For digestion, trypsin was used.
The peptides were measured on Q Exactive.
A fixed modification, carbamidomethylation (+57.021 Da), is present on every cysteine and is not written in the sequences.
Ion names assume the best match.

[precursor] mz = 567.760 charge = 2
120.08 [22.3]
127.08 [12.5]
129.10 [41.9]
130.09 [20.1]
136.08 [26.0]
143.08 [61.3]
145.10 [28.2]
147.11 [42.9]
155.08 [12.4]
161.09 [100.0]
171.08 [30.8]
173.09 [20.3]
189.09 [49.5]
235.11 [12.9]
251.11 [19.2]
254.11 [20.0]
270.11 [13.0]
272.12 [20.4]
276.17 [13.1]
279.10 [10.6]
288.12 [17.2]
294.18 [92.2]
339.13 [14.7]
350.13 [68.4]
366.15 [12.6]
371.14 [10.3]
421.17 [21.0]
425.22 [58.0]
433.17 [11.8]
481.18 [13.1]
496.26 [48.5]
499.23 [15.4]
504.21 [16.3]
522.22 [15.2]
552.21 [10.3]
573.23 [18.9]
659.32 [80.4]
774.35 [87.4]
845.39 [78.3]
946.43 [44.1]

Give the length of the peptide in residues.
Number of residues: 10.

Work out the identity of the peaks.
147.11 -> y1; 294.18 -> y2; 425.22 -> y3; 496.26 -> y4; 659.32 -> y5; 774.35 -> y6; 845.39 -> y7; 946.43 -> y8; 189.09 -> b2; 129.10 -> y1-H2O; 130.09 -> y1-NH3; 276.17 -> y2-H2O; 171.08 -> b2-H2O; 272.12 -> b3-H2O; 161.09 -> a2; 145.10 -> internal-TA-CO; 155.08 -> internal-TA-H2O; 173.09 -> internal-TA; 235.11 -> internal-YA; 270.11 -> internal-TAD-H2O; 279.10 -> internal-DY; 288.12 -> internal-TAD; 350.13 -> internal-ADY; 366.15 -> internal-YAM; 421.17 -> internal-ADYA; 481.18 -> internal-DYAM; 120.08 -> imm. F; 136.08 -> imm. Y

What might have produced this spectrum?
* TSTADYAMFK (almost certain)

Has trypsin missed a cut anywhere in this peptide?
None present.

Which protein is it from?
Fibrinogen gamma chain (FGG, P02679), residues 283 to 292.

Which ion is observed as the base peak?
At m/z 161.09: a2, corresponding to the first 2 residues (TS), charge 1+, minus CO.

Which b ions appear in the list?
b2.